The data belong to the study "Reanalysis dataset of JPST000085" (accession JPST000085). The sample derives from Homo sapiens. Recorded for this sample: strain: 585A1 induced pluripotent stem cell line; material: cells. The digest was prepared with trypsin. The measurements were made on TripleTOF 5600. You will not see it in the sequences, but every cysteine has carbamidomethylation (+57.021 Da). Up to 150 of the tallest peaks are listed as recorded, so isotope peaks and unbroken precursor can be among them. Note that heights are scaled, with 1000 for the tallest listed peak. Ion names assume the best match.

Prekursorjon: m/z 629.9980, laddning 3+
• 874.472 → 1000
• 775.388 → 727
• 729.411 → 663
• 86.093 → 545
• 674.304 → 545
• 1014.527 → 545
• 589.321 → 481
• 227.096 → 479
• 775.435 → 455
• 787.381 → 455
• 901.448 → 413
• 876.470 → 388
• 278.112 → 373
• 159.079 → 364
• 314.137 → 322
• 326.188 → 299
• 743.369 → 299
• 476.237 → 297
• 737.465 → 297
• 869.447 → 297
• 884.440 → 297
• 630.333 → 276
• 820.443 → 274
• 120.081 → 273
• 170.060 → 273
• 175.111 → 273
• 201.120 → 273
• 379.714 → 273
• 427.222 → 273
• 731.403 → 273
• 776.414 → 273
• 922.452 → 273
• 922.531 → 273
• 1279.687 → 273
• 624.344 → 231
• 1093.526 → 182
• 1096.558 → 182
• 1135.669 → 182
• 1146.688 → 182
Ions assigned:
* 86.09 = Imm-L/I
* 278.11 = b(2)
* 476.24 = y(4)
* 589.32 = y(5)
* 674.30 = b(6)
* 787.38 = b(7)
* 874.47 = y(7)
* 901.45 = b(8)
* 1014.53 = b(9)
* 1096.56 = b(10)-NH3
Likeliest peptide: YNPEGLLNLVWLNNTK
Confidence in the match: strong
PTMs: none
Theoretical neutral mass: 1886.9890 Da
Error: -8.9 ppm
Share of listed intensity explained: 34%
Cleavages seen: 7 of 15
Neutral mass: 1886.972 Da
Order not fixed by the main ion series: Y1-N2, P3-L6, V10-W11, N13-K16